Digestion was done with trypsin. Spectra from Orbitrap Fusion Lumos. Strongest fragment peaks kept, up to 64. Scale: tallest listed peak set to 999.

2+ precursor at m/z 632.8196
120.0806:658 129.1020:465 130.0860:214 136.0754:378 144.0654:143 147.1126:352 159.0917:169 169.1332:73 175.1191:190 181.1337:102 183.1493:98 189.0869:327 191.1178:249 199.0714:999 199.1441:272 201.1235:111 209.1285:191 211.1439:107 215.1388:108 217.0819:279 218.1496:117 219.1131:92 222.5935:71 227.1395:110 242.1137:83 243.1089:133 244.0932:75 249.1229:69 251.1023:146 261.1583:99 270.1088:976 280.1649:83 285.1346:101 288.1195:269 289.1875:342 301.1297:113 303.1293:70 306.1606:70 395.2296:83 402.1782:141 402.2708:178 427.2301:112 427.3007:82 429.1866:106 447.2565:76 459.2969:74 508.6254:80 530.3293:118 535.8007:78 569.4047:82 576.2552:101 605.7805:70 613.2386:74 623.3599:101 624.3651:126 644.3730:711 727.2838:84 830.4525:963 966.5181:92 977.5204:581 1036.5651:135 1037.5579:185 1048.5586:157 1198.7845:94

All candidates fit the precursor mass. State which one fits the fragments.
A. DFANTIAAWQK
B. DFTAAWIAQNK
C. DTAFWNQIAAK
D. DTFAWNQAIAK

C, that is, DTAFWNQIAAK.

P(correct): 99%
Marked peaks: 199.0714 (b(2)-H2O), 270.1088 (b(3)-H2O), 830.4525 (y(7)), 644.3730 (y(6)), 120.0806 (F immonium), 977.5204 (y(8)), 129.1020 (y(1)-H2O), 147.1126 (y(1)), 289.1875 (y(3)), 189.0869 (a(2)), 217.0819 (b(2)), 288.1195 (b(3)), 191.1178 (internal AF-CO), 130.0860 (y(1)-NH3), 402.2708 (y(4)), 159.0917 (W immonium), 1048.5586 (y(9)), 243.1089 (internal NQ), 530.3293 (y(5)), 218.1496 (y(2)), 301.1297 (internal WN), 427.2301 (internal NQIA), 201.1235 (y(2)-NH3), 429.1866 (internal WNQ), 576.2552 (internal FWNQ), 219.1131 (internal AF)